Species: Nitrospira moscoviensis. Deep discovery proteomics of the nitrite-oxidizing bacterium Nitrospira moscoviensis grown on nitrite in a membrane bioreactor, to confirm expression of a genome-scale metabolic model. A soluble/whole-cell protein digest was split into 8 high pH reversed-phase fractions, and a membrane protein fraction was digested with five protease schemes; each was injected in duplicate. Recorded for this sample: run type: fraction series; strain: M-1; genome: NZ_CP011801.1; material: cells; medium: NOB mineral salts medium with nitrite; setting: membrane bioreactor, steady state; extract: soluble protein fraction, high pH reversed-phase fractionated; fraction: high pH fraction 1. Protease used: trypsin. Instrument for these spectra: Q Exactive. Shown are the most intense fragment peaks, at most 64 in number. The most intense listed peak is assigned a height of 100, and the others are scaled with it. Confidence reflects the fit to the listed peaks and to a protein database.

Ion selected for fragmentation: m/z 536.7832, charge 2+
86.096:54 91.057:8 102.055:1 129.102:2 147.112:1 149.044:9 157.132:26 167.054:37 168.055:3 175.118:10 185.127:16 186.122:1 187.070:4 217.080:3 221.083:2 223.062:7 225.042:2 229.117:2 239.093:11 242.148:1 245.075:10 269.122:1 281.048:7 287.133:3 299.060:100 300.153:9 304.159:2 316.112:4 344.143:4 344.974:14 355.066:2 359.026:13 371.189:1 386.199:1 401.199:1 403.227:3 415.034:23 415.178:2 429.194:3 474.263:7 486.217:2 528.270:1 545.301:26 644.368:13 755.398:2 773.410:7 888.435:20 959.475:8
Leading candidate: LADEVAAVER
Assignment confidence: 0.99
Next best: none found
Formula: C45H77N13O17; Explained intensity: 50%; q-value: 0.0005; Organism: Nitrospira moscoviensis; Order not shown by the fragments: none
Explained peaks: 175.118 = y1+, 304.159 = y2+, 403.227 = y3+, 474.263 = y4+, 545.301 = y5+, 644.368 = y6+, 773.410 = y7+, 888.435 = y8+, 959.475 = y9+, 185.127 = b2+, 300.153 = b3+, 429.194 = b4+, 287.133 = y2-NH3+, 386.199 = y3-NH3+, 755.398 = y7-H2O+, 157.132 = a2+, 401.199 = a4+, 187.070 = internal AD, 217.080 = internal DE-CO, 229.117 = internal EV, 242.148 = internal VAA, 245.075 = internal DE, 316.112 = internal ADE, 344.143 = internal DEV, 371.189 = internal EVAA, 415.178 = internal ADEV, 86.096 = immonium L/I, 102.055 = immonium E